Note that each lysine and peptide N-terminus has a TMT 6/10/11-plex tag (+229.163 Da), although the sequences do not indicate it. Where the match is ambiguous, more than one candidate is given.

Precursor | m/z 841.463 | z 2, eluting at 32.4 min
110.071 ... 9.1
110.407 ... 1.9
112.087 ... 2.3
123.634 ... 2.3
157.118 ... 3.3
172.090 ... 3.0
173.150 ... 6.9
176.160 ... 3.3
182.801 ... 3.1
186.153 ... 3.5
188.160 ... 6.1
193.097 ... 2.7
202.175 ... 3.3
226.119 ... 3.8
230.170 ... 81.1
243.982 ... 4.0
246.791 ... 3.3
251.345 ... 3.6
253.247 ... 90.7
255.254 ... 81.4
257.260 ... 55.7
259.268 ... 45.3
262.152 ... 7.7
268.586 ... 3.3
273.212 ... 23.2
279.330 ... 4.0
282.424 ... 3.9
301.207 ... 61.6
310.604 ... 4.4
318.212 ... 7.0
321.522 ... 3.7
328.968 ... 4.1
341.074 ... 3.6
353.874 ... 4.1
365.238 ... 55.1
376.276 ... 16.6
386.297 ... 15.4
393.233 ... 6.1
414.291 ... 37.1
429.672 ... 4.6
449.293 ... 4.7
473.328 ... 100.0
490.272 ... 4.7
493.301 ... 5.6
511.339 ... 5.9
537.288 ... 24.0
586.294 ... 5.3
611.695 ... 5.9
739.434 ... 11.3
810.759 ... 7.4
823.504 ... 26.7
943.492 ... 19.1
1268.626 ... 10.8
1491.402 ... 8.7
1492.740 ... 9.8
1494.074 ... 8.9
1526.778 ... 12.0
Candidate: ALPTESDEHPK
Probability correct: 0.98
Next best: -
Modifications: only the fixed ones
Molecular formula: C68[13C]8H122N16[15N]2O24
Calculated monoisotopic mass: 1680.9088 Da
Matched intensity: 41%
Cleavages seen: 6 of 10
Protein: 60S ribosomal protein L18a-2 (KIW84_015067, A0A9D5GZV6)
Taxon: Pisum sativum
Neutral mass: 1680.911 Da
Residues whose order the peaks leave open: T4-D7, E8-H9
Marked peaks: 110.071 -> immonium H | 230.170 -> tag ion | 273.212 -> a1 | 301.207 -> b1 | 376.276 -> y1 | 386.297 -> a2 | 414.291 -> b2 | 473.328 -> y2 | 511.339 -> b3 | 586.294 -> y8²⁺ | 739.434 -> y4 | 943.492 -> b7 | 1268.626 -> y9

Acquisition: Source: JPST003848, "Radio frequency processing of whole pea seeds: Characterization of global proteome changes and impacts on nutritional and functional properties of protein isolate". Derived from Lathyrus oleraceus subsp. oleraceus. Recorded for this sample: material: seed protein isolate. The proteins were cleaved with trypsin. Acquisition was done on Q Exactive.